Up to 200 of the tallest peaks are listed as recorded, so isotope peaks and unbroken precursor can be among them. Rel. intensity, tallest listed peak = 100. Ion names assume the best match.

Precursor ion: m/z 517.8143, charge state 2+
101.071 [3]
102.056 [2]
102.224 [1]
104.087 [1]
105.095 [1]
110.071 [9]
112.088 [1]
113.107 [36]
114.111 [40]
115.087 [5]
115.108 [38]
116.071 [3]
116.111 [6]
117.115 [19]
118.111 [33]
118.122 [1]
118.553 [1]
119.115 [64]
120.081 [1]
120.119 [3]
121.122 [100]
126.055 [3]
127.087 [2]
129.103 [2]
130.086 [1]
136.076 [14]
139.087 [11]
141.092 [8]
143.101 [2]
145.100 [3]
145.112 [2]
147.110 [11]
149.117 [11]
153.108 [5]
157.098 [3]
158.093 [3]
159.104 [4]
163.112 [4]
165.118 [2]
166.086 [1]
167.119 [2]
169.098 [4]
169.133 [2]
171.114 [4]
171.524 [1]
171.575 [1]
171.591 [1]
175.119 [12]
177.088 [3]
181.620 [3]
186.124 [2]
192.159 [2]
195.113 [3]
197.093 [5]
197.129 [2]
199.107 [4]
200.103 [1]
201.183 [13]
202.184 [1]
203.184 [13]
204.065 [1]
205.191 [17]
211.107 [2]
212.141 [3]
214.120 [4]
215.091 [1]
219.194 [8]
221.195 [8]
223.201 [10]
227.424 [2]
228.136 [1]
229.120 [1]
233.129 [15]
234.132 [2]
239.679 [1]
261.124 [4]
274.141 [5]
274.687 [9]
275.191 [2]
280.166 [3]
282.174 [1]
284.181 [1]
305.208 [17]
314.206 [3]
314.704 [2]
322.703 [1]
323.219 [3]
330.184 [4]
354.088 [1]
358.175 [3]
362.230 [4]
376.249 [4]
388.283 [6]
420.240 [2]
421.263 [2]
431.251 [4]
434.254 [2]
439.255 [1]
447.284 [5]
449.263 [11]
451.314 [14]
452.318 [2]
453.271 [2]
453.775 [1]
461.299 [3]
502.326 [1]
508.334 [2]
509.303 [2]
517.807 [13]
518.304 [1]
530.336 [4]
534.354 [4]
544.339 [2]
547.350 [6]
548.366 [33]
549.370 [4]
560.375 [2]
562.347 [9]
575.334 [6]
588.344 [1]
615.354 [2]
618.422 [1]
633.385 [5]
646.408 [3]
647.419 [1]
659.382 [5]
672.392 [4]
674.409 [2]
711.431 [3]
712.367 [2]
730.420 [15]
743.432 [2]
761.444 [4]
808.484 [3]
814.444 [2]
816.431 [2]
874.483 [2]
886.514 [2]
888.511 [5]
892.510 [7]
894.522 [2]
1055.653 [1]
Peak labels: reporter at 121.122; reporter at 119.115; reporter at 114.111; reporter at 115.108; reporter at 113.107; reporter at 118.111; reporter at 117.115; y1 at 175.119; reporter at 116.111; b2 at 447.284; y6 at 659.382; b5 at 761.444; b1 at 376.249; reporter at 120.119; y1-NH3 at 158.093; b3 at 560.375; b5-H2O at 743.432; b4 at 674.409; parent-NH3 2+ at 509.303; y5 at 588.344; reporter at 118.122; R-NH3 immonium at 112.088
Leading candidate: [+304.2054]-AALNSVR
Confidence: 0.90
Also possible: none
Mods: an iTRAQ 8-plex tag on the N-terminus
Share of listed intensity explained: 42%
Backbone bonds with an ion: 6 of 6
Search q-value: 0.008
Source protein: Na(+)/H(+) exchange regulatory cofactor NHE-RF1 (NHERF1, A0A8C2S455)
Protein positions: 81-87
Organism: Capra hircus

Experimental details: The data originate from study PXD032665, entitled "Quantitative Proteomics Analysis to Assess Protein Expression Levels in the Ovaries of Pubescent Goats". The sample was sourced from Capra hircus. The sample: strain: Anhui white goat; material: ovary; itraq mix: prepubertal and pubertal ovaries. Digestion of the proteins employed trypsin. MS/MS acquired on Q Exactive HF.